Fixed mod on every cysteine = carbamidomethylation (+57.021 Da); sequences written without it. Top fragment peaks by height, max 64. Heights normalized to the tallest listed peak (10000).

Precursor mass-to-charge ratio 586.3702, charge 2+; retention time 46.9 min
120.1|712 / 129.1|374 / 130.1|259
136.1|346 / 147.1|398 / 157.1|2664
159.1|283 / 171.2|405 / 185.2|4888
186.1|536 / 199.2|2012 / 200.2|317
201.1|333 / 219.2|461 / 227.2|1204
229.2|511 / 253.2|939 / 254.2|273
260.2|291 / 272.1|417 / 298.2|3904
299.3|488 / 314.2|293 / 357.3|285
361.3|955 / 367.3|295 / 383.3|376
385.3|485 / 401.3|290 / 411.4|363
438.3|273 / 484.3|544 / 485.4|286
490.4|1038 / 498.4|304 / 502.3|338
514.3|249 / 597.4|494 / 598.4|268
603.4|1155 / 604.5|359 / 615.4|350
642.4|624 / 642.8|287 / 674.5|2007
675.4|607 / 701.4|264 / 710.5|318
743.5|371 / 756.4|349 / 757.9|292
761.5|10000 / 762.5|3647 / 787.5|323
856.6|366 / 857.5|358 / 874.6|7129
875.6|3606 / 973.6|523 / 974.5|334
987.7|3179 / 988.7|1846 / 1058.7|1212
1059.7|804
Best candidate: LAILSAIETLK
Reliability: 99%
Modified residues: none | Molecular formula: C54H98N12O16 | Calculated monoisotopic mass: 1170.7224 Da | Mass error: +3.0 ppm | Bond coverage: 10 of 10 | Source protein: L-aspartate dehydrogenase (nadX, A9A1F7) | Species: Nitrosopumilus maritimus | Neutral mass: 1170.726 Da | Residues the ladder does not order: none
Explained peaks: 129.1 y1-H2O; 147.1 y1; 157.1 a2; 185.2 b2; 260.2 y2; 298.2 b3; 361.3 y3; 383.3 a4; 411.4 b4; 490.4 y4; 498.4 b5; 603.4 y5; 604.5 y5 isotope; 674.5 y6; 675.4 y6 isotope; 743.5 y7-H2O; 761.5 y7; 762.5 y7 isotope; 856.6 y8-H2O; 874.6 y8; 875.6 y8 isotope; 987.7 y9; 988.7 y9 isotope; 1058.7 y10; 1059.7 y10 isotope

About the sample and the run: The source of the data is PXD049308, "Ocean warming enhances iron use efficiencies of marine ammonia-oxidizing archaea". Sample origin: Nitrosopumilus maritimus SCM1. The protein sample was treated with trypsin for digestion. The experiment used Orbitrap Fusion as its mass spectrometer. Fragment masses are of low resolution, good to about 0.5 m/z.